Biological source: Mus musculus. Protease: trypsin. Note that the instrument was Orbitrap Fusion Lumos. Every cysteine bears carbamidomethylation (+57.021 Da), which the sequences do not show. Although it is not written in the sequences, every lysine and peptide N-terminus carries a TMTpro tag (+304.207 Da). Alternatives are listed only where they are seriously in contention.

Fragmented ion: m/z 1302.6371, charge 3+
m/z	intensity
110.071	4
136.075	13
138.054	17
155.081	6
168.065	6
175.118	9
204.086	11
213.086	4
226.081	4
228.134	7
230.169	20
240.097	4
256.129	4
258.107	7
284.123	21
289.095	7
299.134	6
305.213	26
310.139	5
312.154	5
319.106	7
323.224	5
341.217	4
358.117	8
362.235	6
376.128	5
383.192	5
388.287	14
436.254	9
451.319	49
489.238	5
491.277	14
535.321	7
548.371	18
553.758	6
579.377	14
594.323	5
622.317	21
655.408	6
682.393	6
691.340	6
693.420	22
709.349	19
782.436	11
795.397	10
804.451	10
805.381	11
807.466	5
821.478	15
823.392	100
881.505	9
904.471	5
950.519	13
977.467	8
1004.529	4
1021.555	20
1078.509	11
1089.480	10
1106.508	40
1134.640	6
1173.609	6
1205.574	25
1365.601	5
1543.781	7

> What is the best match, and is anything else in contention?
* GEMSNPGEVCSALNLCQSLQEYLAEQNQK 0.99

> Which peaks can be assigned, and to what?
823.39: b5, 451.32: y1, 1106.51: b8, 305.21: cleaved tag, 1205.57: b9, 693.42: y3, 622.32: b3, 284.12: internal PGE, 1021.56: y6, 709.35: b4, 821.48: y4, 579.38: y2, 491.28: b2, 136.08: Imm-Y, 950.52: y5, 1078.51: a8, 805.38: b5-H2O, 1089.48: b8-NH3, 795.40: a5, 804.45: y4-NH3, 358.12: internal CQS-H2O, 977.47: b7, 258.11: internal QE, 228.13: internal LN, 319.11: internal CSA, 289.10: internal CQ, 362.24: b1, 1134.64: y7, 155.08: internal PG, 691.34: b4-H2O, 299.13: internal SNP, 594.32: a3, 376.13: internal CQS, 383.19: internal PGEV, 1365.60: b10, 341.22: internal LNL, 1004.53: y6-NH3, 240.10: internal QE-H2O